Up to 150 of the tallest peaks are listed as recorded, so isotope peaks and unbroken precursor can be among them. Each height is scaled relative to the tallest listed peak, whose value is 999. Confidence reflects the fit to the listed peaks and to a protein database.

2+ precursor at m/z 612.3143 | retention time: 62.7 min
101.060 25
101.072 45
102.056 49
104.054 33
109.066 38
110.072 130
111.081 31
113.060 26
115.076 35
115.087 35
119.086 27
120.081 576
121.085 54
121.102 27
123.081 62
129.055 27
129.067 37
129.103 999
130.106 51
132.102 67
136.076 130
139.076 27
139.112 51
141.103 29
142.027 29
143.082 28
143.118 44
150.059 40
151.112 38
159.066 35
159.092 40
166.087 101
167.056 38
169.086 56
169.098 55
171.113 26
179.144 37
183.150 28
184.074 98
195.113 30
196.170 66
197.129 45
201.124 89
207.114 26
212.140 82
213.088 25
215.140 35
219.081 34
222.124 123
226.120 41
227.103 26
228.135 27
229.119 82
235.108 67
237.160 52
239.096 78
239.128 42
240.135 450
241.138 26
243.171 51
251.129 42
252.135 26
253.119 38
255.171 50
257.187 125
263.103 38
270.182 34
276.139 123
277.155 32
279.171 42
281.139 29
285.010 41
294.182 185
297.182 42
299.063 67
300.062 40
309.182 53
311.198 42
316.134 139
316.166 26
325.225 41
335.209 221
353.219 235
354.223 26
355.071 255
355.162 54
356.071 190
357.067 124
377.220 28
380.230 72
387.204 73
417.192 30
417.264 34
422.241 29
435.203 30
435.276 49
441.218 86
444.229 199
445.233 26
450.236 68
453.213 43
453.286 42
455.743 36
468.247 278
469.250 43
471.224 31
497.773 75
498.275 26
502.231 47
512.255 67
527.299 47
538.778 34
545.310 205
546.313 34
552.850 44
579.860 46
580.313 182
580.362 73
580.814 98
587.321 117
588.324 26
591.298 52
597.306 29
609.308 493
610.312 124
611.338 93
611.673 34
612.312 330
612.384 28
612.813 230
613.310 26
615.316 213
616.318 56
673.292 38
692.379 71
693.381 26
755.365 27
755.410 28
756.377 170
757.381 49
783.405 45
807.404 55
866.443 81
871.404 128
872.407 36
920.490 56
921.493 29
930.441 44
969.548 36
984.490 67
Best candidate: (pyro)-QKLDFPAM(ox)KF
Confidence in the match: firm, 99%
Close rivals: none
Modified residues: cyclisation to pyroglutamate on the N-terminus and oxidation on M8
Chemical formula: C58H86N12O15S
Mass error: +6.9 ppm
Matched intensity: 51%
Bond coverage: 8 of 9
Protein: Lactoylglutathione lyase (Glo1, Q9CPU0)
Position in protein: 59-68
Species: Mus musculus
Measured neutral mass: 1222.614 Da
Assignments:
101.072 Q immonium
104.054 M immonium
120.081 F immonium
121.085 F immonium isotope
166.087 y1
212.140 a2
222.124 b2-H2O
240.135 b2
241.138 b2 isotope
277.155 y2-NH3
294.182 y2
316.134 internal PAM(ox)
316.166 internal FPA
325.225 a3
335.209 b3-H2O
353.219 b3
354.223 b3 isotope
377.220 y3-CH4SO
441.218 y3
444.229 internal PAM(ox)K
445.233 internal PAM(ox)K isotope
450.236 b4-H2O
468.247 b4
469.250 b4 isotope
512.255 y4
545.310 y5-CH4SO
546.313 y5-CH4SO isotope
580.313 p-CH4SO^2+
580.814 p-CH4SO^2+ isotope
587.321 a5
588.324 a5 isotope
597.306 b5-H2O
609.308 y5
610.312 y5 isotope
612.312 p^2+
612.813 p^2+ isotope
613.310 p^2+ 2nd isotope
615.316 b5
616.318 b5 isotope
692.379 y6-CH4SO
693.381 y6-CH4SO isotope
755.410 a7
756.377 y6
757.381 y6 isotope
783.405 b7
807.404 y7-CH4SO
866.443 b8-CH4SO
871.404 y7
872.407 y7 isotope
920.490 y8-CH4SO
921.493 y8-CH4SO isotope
930.441 b8
984.490 y8

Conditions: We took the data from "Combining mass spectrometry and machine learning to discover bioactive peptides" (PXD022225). The sample was sourced from Mus musculus. Recorded for this sample: material: brain; strain: C57BL/KS; genotype: Lepr db/+; health: lean control; time: age 15 weeks. These are peptides measured without any protease digest. MS/MS fragmentation: HCD.